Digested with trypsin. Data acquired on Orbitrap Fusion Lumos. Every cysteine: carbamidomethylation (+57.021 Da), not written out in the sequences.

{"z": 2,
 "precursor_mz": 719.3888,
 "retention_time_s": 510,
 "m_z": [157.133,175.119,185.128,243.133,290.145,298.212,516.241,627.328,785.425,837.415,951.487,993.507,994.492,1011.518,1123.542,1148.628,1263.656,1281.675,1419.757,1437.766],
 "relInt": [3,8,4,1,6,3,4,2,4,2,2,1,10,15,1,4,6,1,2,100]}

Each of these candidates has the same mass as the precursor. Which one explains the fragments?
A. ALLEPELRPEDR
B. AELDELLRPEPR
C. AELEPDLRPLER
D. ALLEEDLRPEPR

Answer: A (ALLEPELRPEDR). Totals of matched b and y ions: 10 for A, 2 for B, 2 for C and 6 for D.

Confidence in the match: 99%
Fragment assignments: y1 175.119; y2 290.145; y4 516.241; y6 785.425; y8 1011.518; y10²⁺ 627.328; b2 185.128; b3 298.212; b10 1148.628; b11 1263.656; y8-H2O 993.507; y8-NH3 994.492; y9-NH3 1123.542; a2 157.133; parent 1437.766